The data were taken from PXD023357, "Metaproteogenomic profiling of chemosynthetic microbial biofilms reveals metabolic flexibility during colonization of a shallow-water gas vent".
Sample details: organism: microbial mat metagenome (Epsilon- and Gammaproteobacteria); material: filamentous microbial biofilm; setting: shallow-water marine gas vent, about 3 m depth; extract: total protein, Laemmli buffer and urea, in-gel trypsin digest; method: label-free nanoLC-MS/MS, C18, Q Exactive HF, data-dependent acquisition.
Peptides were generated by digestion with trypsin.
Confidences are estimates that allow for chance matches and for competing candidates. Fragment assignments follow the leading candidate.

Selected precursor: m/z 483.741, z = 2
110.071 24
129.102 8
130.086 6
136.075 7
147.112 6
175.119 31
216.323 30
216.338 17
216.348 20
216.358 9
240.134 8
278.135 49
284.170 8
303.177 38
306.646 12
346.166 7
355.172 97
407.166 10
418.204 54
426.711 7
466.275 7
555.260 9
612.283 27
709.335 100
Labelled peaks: 709.335: y7+; 355.172: y7++; 418.204: y4+; 278.135: y5++; 303.177: y3+; 175.119: y1+; 612.283: y6+; 110.071: imm(H); 306.646: y6++; 407.166: PGHN(deam) internal; 555.260: y5+; 240.134: b3-H2O+
Peptide: GSIPGHN(deam)GAR [99%]
Calculated mass: 965.4679 Da | Explained intensity: 78% | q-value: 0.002 | Observed mass: 965.467 Da